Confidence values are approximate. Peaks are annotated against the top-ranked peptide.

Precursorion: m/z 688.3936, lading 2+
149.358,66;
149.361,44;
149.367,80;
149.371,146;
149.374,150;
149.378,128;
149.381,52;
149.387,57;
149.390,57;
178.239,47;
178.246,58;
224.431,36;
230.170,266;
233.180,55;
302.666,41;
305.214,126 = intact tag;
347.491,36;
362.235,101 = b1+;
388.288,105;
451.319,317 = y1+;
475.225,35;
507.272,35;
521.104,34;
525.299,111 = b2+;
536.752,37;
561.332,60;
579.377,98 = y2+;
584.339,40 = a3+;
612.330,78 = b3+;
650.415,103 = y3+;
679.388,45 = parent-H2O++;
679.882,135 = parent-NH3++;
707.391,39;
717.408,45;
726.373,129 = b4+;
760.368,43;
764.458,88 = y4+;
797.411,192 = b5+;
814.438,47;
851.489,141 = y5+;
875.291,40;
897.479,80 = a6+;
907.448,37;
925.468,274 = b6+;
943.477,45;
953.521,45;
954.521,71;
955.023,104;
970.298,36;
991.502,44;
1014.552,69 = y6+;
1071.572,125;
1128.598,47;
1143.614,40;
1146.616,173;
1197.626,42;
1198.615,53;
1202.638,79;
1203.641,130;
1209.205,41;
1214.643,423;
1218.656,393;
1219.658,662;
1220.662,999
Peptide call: [TMTpro]-GYSNAQK[TMTpro] - firm, 99%
Mods: a TMTpro tag on the N-terminus and a TMTpro tag on K7
Formula: C48[13C]14H100N12[15N]4O18
Bonds covered: 6 of 6
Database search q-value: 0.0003
Taxon: Homo sapiens
Neutral mass: 1374.773 Da
Order not fixed by the main ion series: none

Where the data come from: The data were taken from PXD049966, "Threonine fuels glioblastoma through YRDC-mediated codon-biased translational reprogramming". Sample: Homo sapiens. Experimental condition: strain: GSC456; material: glioblastoma stem cells; health: glioblastoma; fraction: 04. Digestion of the proteins employed trypsin. Instrument: Orbitrap Fusion Lumos; fragmentation: HCD.